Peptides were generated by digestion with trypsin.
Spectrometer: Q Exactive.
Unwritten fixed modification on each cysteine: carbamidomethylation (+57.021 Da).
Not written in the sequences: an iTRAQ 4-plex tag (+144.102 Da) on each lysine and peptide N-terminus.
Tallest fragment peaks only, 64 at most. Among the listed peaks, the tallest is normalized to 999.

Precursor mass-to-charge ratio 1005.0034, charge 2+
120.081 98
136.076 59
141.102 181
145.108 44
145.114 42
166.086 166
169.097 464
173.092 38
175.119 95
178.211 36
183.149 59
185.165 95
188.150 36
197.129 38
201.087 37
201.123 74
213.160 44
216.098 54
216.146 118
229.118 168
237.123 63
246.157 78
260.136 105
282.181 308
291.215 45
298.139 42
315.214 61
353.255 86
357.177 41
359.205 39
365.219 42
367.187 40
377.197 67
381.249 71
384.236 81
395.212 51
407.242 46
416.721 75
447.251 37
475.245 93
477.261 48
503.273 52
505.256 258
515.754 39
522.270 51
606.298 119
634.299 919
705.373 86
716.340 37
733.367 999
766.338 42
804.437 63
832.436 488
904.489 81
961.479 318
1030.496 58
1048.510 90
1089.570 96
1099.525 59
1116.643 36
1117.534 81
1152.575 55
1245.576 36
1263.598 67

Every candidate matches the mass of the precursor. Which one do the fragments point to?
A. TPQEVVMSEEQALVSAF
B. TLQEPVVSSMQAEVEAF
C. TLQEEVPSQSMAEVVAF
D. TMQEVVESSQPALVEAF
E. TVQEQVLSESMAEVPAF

D
Matched b and y ions: 3 for A, 3 for B, 3 for C, 11 for D and 3 for E.

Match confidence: 99%
Fragment ions: 166.086 -> y1 +F; 237.123 -> y2 +A; 246.157 -> b1 +T; 377.197 -> b2 +M; 505.256 -> b3 +Q; 634.299 -> b4 +E; 733.367 -> b5 +V; 832.436 -> b6 +V; 961.479 -> b7 +E; 1048.510 -> b8 +S; 1263.598 -> b10 +SQ; 716.340 -> b5-NH3; 1030.496 -> b8-H2O; 1117.534 -> b9-H2O; 477.261 -> a3; 705.373 -> a5; 804.437 -> a6; 141.102 -> int(PA-CO); 169.097 -> int(PA); 173.092 -> int(EA-CO); 185.165 -> int(LV-CO); 201.087 -> int(EA); 201.123 -> int(EV-CO); 213.160 -> int(LV); 216.098 -> int(SQ); 229.118 -> int(EV); 282.181 -> int(PAL); 357.177 -> int(QEV); 381.249 -> int(PALV); 120.081 -> Imm-F; 145.108 -> whole tag